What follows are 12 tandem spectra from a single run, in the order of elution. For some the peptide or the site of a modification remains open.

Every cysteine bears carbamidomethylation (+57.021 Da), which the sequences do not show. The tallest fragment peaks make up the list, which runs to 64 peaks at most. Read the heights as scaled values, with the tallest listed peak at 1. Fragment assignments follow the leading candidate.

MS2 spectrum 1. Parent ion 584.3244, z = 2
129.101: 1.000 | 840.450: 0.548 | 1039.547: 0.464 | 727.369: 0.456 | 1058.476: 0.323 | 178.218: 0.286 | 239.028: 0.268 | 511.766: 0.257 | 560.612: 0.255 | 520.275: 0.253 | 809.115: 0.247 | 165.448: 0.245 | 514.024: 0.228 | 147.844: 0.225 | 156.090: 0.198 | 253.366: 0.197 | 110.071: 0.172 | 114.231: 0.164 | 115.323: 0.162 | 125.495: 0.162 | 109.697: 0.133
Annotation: y6 727.369, y7 +I 840.450, y9 +AQ 1039.547, y9^2+ 520.275, y1-H2O 129.101, y9-NH3^2+ 511.766, imm(H) 110.071
Possible identities:
* KAQISLHENK (0.85)
Bonds covered: 3 of 9
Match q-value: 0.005
Measured neutral mass: 1166.634 Da
Order taken from the database: A2-Q3, S5-K10

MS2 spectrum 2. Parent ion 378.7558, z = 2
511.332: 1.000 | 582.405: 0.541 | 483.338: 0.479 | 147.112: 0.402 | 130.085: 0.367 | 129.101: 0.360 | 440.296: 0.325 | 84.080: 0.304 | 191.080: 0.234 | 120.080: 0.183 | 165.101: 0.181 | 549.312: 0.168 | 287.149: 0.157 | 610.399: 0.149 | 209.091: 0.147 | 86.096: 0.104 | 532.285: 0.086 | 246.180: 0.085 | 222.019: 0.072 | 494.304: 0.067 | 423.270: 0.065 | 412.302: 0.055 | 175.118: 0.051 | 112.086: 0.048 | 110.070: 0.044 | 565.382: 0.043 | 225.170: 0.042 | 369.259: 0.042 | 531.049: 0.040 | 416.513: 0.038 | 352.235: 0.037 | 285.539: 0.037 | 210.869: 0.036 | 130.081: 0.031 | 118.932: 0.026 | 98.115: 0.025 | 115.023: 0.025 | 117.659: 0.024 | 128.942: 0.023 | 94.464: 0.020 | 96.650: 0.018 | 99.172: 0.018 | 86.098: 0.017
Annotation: y1 +K 147.112, y2 +V 246.180, b3 +RLV 369.259, b4 +A 440.296, b5 +A 511.332, b6 +V 610.399, y1-H2O 129.101, y1-NH3 130.085, b3-NH3 352.235, b4-NH3 423.270, b5-NH3 494.304, a4 412.302, a5 483.338, a6 582.405, imm(K-NH3) 84.080, imm(L/I) 86.096, imm(R-NH3) 112.086
Possible identities:
* RLVAAVK (0.50)
Measured neutral mass: 755.497 Da

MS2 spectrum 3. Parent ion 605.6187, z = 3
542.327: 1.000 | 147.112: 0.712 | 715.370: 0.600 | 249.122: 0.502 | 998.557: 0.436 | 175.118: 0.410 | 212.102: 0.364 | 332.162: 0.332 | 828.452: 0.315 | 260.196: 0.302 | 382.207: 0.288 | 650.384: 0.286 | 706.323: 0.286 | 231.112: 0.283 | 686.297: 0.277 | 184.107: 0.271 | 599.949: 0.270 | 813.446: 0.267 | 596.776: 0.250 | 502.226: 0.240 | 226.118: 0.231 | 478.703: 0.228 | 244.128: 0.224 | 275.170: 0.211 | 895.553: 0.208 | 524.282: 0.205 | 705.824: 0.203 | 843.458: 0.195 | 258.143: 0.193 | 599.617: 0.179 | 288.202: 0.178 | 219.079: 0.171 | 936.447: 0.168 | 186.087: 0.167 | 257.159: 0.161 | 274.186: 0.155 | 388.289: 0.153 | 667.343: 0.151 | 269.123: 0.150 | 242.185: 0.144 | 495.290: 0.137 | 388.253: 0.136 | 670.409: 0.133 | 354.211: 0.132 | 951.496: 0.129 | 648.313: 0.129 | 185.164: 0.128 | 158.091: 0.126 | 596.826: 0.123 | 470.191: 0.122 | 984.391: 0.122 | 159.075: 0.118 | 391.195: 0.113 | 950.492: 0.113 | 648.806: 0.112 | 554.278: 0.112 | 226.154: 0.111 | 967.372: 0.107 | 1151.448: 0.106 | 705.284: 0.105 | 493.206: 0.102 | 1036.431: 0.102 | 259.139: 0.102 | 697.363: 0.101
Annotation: y1 +K 147.112, y2 +L 260.196, y3 +K 388.289, y5 +FD 650.384, y6 +Y 813.446, y10^2+ 648.313, y11^2+ +D 705.824, y2-H2O 242.185, b4-H2O 502.226, b8-H2O 984.391, b11-H2O^2+ 705.284, a2 249.122, prec-H2O^3+ 599.617, prec-NH3^3+ 599.949, FKD internal 391.195, y11^2+ iso1 706.323
Possible identities:
* EFKDACNHYFDKLK (0.99)
Bonds covered: 7 of 13
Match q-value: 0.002
Measured neutral mass: 1813.834 Da
Order taken from the database: E1-K3, A5-H8, F10-D11

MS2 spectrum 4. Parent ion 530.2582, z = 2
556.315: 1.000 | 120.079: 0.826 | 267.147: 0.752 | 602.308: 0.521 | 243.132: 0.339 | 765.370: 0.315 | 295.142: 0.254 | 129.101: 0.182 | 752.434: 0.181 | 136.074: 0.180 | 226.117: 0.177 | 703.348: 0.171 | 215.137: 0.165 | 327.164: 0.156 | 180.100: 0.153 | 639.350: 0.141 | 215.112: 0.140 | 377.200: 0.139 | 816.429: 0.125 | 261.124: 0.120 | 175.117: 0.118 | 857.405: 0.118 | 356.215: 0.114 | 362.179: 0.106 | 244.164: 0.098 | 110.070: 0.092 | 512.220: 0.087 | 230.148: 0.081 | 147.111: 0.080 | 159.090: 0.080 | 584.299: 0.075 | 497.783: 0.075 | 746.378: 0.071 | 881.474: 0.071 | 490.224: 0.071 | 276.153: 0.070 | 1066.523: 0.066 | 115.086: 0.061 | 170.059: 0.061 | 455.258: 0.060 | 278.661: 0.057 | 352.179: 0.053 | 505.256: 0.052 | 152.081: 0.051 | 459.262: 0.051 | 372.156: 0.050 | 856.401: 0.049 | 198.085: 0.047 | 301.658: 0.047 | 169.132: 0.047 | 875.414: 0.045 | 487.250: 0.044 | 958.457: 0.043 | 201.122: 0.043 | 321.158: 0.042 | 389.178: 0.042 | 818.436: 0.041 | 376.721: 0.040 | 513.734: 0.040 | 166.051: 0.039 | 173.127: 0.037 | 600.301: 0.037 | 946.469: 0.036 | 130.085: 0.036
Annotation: y2 +KE 276.153, y3 +T 377.200, y4 +Q 505.256, y5 +P 602.308, y5^2+ 301.658, y6 +Y 765.370, b2 +FF 295.142, y4-H2O 487.250, y5-H2O 584.299, a2 267.147, PQT internal 327.164, YPQ internal 389.178, PQTK internal 455.258, YPQT internal 490.224, imm(F) 120.079, imm(Y) 136.074
Possible identities:
* FFYPQTKE (0.85)
Bonds covered: 5 of 7
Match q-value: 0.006
Measured neutral mass: 1058.502 Da
Order taken from the database: K7-E8
Probably mixed in: IEIM[Oxidation]PGGGLR (2+, m/z 529.78): y1 175.117, b2 243.132, b3 356.215, y5 459.262, y6 556.315, b5 600.301, y7 703.348, y8 816.429

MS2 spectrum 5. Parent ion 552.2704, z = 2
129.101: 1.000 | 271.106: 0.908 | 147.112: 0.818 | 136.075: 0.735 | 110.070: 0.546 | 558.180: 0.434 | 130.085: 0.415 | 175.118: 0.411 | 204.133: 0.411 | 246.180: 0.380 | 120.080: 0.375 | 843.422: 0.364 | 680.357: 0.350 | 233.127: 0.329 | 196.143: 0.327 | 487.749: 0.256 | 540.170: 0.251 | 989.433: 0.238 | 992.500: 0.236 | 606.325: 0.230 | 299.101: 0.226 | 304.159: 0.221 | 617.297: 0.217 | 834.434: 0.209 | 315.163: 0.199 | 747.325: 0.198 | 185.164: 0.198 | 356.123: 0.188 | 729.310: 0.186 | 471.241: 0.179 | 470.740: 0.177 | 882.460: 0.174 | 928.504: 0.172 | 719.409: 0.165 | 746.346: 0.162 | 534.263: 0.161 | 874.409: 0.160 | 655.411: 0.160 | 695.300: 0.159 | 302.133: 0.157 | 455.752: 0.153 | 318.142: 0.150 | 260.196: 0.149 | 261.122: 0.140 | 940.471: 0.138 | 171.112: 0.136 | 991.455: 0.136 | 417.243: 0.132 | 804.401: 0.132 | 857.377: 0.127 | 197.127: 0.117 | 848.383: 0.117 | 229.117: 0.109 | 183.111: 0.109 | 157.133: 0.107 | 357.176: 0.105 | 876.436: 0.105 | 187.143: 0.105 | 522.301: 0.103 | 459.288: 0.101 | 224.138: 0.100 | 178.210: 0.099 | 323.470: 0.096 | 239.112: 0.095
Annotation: y1 +K 147.112, y2 +V 246.180, y6 680.357, y7 +Y 843.422, y8 +P 940.471, y8^2+ 470.740, b2 +YP 261.122, y1-H2O 129.101, y1-NH3 130.085, a2 233.127, PYG internal 318.142, PYGVYD internal 695.300, imm(Y) 136.075, y8^2+ iso1 471.241
Possible identities:
* YPYGVYDVK (0.85)
Bonds covered: 5 of 8
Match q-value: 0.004
Measured neutral mass: 1102.526 Da
Order taken from the database: G4-D7

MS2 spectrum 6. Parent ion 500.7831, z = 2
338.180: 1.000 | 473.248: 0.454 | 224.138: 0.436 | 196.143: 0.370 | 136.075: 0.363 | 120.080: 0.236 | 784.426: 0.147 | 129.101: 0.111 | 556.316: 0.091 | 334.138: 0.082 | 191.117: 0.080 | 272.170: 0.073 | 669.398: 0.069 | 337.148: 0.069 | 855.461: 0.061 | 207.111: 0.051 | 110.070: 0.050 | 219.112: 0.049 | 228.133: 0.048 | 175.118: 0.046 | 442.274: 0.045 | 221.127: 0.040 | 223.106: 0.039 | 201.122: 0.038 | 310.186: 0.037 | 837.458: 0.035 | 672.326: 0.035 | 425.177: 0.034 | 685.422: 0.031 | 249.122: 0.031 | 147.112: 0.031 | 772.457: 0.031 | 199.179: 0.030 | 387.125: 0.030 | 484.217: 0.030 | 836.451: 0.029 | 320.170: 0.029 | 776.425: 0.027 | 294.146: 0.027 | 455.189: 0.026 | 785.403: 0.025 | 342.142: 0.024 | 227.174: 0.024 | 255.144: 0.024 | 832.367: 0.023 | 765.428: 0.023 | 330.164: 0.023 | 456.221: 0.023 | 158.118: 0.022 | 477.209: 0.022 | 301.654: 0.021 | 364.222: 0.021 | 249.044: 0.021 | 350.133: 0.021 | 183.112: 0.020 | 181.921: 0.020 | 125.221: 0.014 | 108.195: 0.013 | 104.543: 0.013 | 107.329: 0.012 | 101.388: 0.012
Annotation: none
Possible identities: no confident match
Measured neutral mass: 999.552 Da

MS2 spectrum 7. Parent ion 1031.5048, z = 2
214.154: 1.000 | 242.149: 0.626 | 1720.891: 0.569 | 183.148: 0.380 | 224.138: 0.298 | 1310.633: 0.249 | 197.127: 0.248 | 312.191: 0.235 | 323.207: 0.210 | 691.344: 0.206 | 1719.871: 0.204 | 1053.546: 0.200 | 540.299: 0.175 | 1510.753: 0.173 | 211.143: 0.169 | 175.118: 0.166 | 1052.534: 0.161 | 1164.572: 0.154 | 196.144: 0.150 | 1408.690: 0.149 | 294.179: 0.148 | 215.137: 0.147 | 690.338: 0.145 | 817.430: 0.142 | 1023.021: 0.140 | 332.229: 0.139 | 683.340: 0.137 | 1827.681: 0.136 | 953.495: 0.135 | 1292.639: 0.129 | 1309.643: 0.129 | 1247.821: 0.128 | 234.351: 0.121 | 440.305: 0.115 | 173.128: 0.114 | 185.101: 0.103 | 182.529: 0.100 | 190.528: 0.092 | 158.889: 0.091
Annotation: none
Possible identities: none found
Measured neutral mass: 2060.995 Da

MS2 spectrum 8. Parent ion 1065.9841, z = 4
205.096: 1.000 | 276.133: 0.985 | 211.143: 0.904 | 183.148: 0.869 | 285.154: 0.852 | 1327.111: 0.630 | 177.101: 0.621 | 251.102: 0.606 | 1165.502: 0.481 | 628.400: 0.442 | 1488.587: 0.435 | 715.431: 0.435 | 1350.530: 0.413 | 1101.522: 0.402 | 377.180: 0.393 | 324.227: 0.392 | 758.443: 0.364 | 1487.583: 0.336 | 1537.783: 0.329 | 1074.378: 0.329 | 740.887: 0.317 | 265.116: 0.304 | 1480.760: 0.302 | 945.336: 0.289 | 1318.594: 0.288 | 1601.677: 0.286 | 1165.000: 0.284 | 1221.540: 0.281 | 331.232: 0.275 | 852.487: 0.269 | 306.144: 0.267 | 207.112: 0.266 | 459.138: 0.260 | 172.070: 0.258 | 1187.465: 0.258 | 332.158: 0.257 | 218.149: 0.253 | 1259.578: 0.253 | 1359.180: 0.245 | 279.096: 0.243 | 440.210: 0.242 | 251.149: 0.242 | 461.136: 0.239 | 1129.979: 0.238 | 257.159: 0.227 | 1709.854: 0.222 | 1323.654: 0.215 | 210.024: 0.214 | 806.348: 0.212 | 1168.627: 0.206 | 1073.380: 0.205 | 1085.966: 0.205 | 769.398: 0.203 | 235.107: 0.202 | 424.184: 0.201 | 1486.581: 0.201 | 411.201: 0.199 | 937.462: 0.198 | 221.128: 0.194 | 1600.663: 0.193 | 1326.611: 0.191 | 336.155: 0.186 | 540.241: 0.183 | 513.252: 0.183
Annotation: none
Possible identities: no peptide assigned
Measured neutral mass: 4259.907 Da

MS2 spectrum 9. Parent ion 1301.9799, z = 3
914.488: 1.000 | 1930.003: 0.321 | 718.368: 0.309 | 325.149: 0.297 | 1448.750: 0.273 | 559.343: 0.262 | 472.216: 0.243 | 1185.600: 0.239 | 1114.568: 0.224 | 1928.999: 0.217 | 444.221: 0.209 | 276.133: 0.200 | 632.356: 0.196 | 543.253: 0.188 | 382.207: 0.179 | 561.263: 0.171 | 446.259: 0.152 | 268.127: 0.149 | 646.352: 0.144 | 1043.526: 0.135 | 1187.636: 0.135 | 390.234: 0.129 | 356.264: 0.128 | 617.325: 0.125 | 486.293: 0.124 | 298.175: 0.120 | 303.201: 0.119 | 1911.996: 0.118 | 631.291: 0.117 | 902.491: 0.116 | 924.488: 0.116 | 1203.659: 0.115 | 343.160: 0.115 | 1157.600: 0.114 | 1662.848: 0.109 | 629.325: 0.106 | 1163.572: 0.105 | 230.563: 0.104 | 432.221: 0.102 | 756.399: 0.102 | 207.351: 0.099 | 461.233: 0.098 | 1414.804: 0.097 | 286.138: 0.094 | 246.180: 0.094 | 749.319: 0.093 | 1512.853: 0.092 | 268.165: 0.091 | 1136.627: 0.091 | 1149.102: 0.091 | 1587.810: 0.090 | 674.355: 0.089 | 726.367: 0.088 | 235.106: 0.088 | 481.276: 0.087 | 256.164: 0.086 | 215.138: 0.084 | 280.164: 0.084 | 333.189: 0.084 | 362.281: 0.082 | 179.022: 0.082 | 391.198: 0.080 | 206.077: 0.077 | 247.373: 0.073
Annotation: y2 +VK 246.180, y3 +G 303.201, y6 +AQD 617.325, y7 +T 718.368, y9 +PV 914.488, y10 +E 1043.526, y11 +A 1114.568, y12 +A 1185.600, b3 +KKV 356.264, b17 1928.999, VPT-H2O internal 280.164, VPT internal 298.175, b17 iso1 1930.003
Possible identities:
* KKVPTLQGNYFSFFDGVFNSITNNAAEPVTAQDGVK (0.90)
Bonds covered: 10 of 35
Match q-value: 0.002
Measured neutral mass: 3902.918 Da
Order taken from the database: K1-V3, P4-V17, F18-N24, P28-V29, A31-D33, V35-K36

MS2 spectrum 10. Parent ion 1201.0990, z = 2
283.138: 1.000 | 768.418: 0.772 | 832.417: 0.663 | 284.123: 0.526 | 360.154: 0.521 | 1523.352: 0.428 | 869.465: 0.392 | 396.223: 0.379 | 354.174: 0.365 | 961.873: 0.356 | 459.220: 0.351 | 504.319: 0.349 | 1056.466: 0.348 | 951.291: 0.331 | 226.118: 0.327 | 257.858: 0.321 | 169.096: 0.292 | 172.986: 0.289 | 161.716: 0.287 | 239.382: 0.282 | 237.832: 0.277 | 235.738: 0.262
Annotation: none
Possible identities: no peptide assigned
Measured neutral mass: 2400.183 Da

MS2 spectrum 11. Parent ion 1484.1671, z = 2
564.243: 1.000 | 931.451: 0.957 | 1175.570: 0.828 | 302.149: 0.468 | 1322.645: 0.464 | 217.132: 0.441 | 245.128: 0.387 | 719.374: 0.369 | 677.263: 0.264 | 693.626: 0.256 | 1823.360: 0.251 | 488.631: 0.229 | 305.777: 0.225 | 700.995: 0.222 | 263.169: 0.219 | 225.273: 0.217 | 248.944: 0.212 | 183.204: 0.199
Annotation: none
Possible identities: unknown
Measured neutral mass: 2966.320 Da

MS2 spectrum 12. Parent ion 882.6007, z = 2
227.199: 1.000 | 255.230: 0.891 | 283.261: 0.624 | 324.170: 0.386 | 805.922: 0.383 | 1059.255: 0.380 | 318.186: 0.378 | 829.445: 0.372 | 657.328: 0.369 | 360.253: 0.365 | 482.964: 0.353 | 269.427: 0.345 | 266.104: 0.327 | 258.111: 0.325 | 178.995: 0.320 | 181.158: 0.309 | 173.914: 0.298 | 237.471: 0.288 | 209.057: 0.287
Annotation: none
Possible identities: unassigned
Measured neutral mass: 1763.187 Da

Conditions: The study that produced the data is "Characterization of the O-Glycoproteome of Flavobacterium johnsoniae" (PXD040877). Sample species: Flavobacterium johnsoniae UW101. Sample details: strain: UW101; material: soluble fraction; extract: SDS-PAGE gel bands, trypsin digest. The proteins had been digested by trypsin. The mass spectrometer used for acquisition was Orbitrap Fusion Lumos.